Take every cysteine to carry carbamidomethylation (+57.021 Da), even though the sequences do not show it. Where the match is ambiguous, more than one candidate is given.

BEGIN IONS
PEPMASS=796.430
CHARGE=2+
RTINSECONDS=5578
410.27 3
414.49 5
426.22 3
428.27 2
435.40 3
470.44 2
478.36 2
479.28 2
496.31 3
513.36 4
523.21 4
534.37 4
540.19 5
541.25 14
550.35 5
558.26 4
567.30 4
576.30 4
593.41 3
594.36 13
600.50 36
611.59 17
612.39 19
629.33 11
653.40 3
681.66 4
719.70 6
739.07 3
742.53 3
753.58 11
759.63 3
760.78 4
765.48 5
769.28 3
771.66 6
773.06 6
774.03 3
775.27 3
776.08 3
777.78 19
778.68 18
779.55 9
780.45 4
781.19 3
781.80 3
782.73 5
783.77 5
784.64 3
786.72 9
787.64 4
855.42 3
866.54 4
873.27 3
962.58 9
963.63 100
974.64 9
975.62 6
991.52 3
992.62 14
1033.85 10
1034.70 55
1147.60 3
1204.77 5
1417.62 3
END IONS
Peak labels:
m/z 866.54: y7
m/z 963.63: y8
m/z 1034.70: y9
m/z 1204.77: y11
m/z 653.40: y12++
m/z 739.07: y14++
m/z 558.26: b6
m/z 629.33: b7
m/z 428.27: b5-NH3
m/z 540.19: b6-H2O
m/z 541.25: b6-NH3
m/z 612.39: b7-NH3
m/z 855.42: b9-H2O
ID: DNGTGIAPFLPNTIR(+6)
Posterior probability: 99%
Theoretical neutral mass: 1590.8461 Da
Matched intensity: 41%
Cleavages seen: 6 of 14
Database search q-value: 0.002
Protein: Lysophosphatidic acid:oleoyl-CoA acyltransferase 1 (LOA1, Q06508)
Residues: 9-23
Organism: Saccharomyces cerevisiae

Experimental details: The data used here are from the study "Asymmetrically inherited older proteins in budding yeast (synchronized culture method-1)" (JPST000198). The specimen is from Saccharomyces cerevisiae. Sample details: material: mother cells; treatment: alpha-factor synchronization; time: one cell cycle after G1 release; fraction: fraction 7. Enzyme: trypsin. Data were collected on LTQ Orbitrap. Fragments were measured at unit resolution, so match them within 0.5 m/z.